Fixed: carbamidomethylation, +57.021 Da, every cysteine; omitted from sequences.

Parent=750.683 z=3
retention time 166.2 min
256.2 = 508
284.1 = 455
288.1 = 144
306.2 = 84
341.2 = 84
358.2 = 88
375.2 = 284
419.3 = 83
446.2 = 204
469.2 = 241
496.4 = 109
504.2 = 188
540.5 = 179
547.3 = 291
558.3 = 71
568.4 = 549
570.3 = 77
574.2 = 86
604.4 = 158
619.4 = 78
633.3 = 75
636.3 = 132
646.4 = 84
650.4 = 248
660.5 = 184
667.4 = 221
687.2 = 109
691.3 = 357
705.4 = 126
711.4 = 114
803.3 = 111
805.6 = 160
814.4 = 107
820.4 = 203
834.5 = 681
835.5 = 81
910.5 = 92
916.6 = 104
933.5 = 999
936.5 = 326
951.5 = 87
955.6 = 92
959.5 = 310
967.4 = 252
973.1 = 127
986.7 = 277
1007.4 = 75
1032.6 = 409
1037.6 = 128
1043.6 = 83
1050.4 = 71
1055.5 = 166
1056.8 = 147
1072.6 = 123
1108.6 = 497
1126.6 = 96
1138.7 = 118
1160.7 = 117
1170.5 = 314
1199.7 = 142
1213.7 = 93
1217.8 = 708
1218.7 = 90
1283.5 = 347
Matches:
- FPSMQTEEGYLFESNAIMR (99%)
Mods: none
Chemical formula: C99H148N24O32S2
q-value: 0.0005
Precursor neutral mass: 2249.027 Da
Assignments: 288.1 y2-H2O; 306.2 y2; 419.3 y3; 504.2 b9 2+; 574.2 b5-NH3; 604.4 y5; 633.3 b11-H2O 2+; 691.3 y6; 820.4 y7; 916.6 b16 2+; 967.4 y8; 973.1 b17 2+; 1007.4 b9; 1170.5 b10; 1283.5 b11

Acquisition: Sample organism: Leishmania donovani. The sample: strain: HU3; material: promastigote cells; time: mid-logarithmic growth phase; medium: RPMI with 10% fetal bovine serum and hemin. Digestion enzyme: trypsin. Recorded on LTQ Orbitrap Velos. Fragment masses are of low resolution, good to about 0.5 m/z.